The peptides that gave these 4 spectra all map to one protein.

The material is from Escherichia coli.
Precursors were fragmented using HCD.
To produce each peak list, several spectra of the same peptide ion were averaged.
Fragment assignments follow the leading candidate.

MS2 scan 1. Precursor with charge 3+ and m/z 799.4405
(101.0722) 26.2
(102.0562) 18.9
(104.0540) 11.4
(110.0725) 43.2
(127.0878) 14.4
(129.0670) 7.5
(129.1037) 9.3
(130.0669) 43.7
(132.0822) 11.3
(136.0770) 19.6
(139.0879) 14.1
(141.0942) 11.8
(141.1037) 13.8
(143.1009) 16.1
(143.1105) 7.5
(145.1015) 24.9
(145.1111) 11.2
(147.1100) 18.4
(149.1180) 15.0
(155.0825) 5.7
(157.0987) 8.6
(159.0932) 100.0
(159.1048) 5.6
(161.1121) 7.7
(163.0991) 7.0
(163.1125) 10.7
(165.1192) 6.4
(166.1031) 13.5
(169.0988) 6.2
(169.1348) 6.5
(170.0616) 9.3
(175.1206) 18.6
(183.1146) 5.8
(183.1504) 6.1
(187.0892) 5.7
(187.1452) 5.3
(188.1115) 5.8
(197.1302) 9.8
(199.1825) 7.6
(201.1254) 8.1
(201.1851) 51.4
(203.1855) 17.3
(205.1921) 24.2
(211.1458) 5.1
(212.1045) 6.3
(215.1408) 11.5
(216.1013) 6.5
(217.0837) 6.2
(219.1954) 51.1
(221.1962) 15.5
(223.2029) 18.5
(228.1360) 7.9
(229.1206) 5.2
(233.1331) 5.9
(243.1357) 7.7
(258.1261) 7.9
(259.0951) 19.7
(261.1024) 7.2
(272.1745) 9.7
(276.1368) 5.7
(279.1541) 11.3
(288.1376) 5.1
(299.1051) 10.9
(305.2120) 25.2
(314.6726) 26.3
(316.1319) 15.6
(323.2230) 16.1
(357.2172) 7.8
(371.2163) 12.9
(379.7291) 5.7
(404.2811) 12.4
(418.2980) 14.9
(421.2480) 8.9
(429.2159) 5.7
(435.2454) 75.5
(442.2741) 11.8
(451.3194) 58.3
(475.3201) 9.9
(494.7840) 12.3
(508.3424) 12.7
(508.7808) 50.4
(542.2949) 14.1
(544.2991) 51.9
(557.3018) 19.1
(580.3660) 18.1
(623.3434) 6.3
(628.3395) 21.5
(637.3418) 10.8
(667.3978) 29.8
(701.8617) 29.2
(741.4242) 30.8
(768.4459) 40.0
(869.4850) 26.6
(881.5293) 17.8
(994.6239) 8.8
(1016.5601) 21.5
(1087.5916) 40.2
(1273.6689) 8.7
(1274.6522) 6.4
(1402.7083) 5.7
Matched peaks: imm. W 159.0932; b(5)(2+) 435.2454; y(1) 451.3194; b(7)(2+) 544.2991; b(6)(2+) 508.7808; imm. H 110.0725; b(7) 1087.5916; y(4) 768.4459; b(4) 741.4242; y(3) 667.3978; b(9)(2+) 701.8617; b(5) 869.4850; b(3)(2+) 314.6726; imm. Q 101.0722; tag ion 305.2120; b(6) 1016.5601; b(3) 628.3395; b(2) 557.3018; imm. E 102.0562; y(2) 580.3660; y(5) 881.5293; int WE 316.1319; int WELL 542.2949; b(4)(2+) 371.2163; b(1) 442.2741; int LT 215.1408; b(2)(2+) 279.1541; b(8)(2+) 637.3418; int LT-H2O 197.1302; y(6) 994.6239; b(8) 1273.6689; int AW 258.1261; int EL 243.1357; b(8) M+1 1274.6522; int SE 217.0837; b(9) 1402.7083; int WEL 429.2159; int QF 276.1368; int LT-CO 187.1452; int WE-CO 288.1376
Top candidate: [+304.2054]-HDAIQFAWELLTSEK[+304.2054]
Chance of being right: 0.99

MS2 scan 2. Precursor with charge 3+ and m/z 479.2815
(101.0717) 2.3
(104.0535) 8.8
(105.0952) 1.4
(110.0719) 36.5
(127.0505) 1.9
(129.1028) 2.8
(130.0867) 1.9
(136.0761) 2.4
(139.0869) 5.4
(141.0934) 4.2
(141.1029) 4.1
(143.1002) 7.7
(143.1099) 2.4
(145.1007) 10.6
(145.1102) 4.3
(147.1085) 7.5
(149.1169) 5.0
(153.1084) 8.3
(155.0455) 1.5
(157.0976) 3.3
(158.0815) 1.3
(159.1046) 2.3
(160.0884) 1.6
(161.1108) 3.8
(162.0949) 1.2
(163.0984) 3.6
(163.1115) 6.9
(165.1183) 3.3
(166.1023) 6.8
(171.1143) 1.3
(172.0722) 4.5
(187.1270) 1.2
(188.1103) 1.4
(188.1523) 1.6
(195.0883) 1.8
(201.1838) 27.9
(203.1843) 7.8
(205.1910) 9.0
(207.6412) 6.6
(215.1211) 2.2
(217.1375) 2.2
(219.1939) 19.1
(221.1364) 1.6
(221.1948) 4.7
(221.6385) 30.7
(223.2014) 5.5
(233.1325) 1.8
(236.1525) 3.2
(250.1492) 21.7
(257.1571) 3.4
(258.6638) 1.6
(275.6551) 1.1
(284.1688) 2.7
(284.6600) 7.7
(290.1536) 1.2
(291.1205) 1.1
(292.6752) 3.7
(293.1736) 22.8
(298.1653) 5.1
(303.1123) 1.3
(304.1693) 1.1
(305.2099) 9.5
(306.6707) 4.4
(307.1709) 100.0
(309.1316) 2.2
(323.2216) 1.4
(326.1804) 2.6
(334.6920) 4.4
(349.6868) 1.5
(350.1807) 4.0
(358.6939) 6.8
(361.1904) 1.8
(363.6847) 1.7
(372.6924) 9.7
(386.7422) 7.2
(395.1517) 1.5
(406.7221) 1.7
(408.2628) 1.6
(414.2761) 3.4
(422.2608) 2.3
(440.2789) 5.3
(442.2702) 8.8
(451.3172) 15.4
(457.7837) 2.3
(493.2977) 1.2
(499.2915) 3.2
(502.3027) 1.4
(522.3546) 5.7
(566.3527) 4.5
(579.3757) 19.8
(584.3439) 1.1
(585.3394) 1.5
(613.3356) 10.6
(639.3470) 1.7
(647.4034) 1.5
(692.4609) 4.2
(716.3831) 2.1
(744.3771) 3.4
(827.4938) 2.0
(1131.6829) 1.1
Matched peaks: b(3)(2+) 307.1709; imm. H 110.0719; b(1)(2+) 221.6385; b(2)(2+) 250.1492; y(3) 579.3757; y(1) 451.3172; b(3) 613.3356; b(4)(2+) 372.6924; tag ion 305.2099; b(1) 442.2702; imm. M 104.0535; y(2) 522.3546; b(3)-H2O(2+) 298.1653; int GN 172.0722; y(4) 692.4609; a(1) 414.2761; b(4) 744.3771; b(2) 499.2915; a(4) 716.3831; b(4)-H2O(2+) 363.6847; a(3) 585.3394; int GNM 303.1123; int LG 171.1143
Top candidate: [+304.2054]-HGNMLGAK[+304.2054]
Chance of being right: 0.99

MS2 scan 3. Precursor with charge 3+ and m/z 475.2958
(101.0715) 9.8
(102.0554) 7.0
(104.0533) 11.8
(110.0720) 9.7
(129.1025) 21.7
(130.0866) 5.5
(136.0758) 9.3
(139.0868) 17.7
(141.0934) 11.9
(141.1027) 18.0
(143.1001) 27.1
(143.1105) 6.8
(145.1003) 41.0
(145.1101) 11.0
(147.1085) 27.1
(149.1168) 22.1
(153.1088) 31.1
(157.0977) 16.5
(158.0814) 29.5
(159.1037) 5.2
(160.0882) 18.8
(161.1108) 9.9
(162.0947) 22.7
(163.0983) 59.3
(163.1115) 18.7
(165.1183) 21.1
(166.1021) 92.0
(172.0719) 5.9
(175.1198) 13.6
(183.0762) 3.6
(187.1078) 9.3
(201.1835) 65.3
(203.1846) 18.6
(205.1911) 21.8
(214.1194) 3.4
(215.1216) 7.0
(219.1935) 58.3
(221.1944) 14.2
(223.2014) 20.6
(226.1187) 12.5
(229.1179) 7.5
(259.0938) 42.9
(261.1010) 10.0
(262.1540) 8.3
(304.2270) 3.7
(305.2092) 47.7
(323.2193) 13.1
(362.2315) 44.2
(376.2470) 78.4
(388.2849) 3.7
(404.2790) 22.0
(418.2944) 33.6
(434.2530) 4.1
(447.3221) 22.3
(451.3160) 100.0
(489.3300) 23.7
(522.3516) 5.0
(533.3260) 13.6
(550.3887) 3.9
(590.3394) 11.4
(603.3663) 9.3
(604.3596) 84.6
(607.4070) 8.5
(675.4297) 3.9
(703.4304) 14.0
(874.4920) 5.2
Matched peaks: y(1) 451.3160; b(3) 604.3596; b(1) 376.2470; tag ion 305.2092; b(2) 489.3300; b(4) 703.4304; y(3) 607.4070; b(6) 874.4920; y(2) 550.3887; a(4) 675.4297
Top candidate: [+304.2054]-AIDVNGVK[+304.2054]
Chance of being right: 0.99

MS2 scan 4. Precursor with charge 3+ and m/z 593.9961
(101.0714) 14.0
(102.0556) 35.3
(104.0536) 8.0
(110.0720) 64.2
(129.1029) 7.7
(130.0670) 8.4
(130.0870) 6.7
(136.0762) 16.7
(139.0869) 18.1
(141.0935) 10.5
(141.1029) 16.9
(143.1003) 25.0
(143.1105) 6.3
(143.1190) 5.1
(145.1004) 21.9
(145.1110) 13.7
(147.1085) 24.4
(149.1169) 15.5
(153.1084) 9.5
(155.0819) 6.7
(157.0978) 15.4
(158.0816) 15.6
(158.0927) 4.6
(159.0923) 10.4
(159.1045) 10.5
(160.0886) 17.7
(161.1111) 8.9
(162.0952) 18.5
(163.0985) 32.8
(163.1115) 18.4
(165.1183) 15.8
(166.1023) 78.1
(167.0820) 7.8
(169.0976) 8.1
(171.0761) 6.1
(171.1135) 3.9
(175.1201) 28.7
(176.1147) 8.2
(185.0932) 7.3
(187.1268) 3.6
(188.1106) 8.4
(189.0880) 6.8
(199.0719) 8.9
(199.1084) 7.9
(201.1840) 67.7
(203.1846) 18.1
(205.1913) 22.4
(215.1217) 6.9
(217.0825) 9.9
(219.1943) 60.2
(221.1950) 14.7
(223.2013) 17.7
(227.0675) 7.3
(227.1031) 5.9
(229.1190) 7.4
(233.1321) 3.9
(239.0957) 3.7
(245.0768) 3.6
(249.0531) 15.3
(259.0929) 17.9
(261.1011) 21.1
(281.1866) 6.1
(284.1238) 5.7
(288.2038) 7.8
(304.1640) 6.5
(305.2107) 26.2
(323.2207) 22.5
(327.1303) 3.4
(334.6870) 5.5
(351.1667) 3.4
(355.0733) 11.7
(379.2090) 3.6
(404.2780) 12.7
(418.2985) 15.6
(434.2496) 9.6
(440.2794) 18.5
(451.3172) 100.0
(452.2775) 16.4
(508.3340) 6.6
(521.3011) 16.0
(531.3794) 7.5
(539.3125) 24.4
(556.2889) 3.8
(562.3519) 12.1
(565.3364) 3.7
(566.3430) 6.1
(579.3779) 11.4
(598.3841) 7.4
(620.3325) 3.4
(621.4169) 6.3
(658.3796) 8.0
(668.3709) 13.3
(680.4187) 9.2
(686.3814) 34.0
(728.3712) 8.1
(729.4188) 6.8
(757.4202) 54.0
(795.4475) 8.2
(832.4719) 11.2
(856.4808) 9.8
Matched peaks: y(1) 451.3172; b(4) 757.4202; imm. E 102.0556; b(3) 686.3814; tag ion 305.2107; b(2) 539.3125; b(1) 452.2775; b(2)-H2O 521.3011; imm. Q 101.0714; b(3)-H2O 668.3709; y(2)-NH3 562.3519; y(2) 579.3779; b(5) 856.4808; y(3) 680.4187; y(4) 795.4475; a(3) 658.3796; a(4) 729.4188
Top candidate: [+304.2054]-FSFAVEDTQK[+304.2054]
Chance of being right: 0.99

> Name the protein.
Alanine--tRNA ligase (alaS, P00957).

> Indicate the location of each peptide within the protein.
HDAIQFAWELLTSEK (105-119), HGNMLGAK (320-327), FSFAVEDTQK (517-526), AIDVNGVK (765-772).

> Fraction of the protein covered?
41 out of 876 residues (5%).